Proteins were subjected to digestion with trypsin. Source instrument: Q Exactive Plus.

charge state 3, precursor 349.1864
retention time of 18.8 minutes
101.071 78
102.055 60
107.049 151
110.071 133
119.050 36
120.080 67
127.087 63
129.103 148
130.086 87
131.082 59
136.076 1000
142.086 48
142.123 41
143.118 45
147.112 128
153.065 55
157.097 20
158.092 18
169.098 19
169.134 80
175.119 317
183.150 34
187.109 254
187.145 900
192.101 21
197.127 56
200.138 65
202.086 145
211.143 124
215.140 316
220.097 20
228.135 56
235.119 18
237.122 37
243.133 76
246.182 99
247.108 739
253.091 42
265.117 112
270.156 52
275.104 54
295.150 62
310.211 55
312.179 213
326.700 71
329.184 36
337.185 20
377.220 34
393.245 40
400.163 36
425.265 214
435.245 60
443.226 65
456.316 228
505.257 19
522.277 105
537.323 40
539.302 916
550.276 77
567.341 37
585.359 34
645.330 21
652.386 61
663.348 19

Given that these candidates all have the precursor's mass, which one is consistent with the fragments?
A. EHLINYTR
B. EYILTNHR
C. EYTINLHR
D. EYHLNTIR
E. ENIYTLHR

Answer C: EYTINLHR. Matched ions (b and y): 1 for A, 3 for B, 8 for C, 2 for D and 3 for E.

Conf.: 0.99
Ions assigned: [(102.055, "a1"), (110.071, "imm H"), (136.076, "imm Y"), (158.092, "y1-NH3"), (175.119, "y1"), (187.145, "int TI-CO"), (197.127, "int TI-H2O"), (200.138, "int IN-CO"), (215.140, "int TI"), (228.135, "int IN"), (265.117, "a2"), (270.156, "y4^2+"), (275.104, "b2-H2O"), (295.150, "y2-NH3"), (312.179, "y2"), (326.700, "y5^2+"), (329.184, "int TIN"), (377.220, "y6^2+"), (425.265, "y3"), (522.277, "y4-NH3"), (539.302, "y4"), (652.386, "y5")]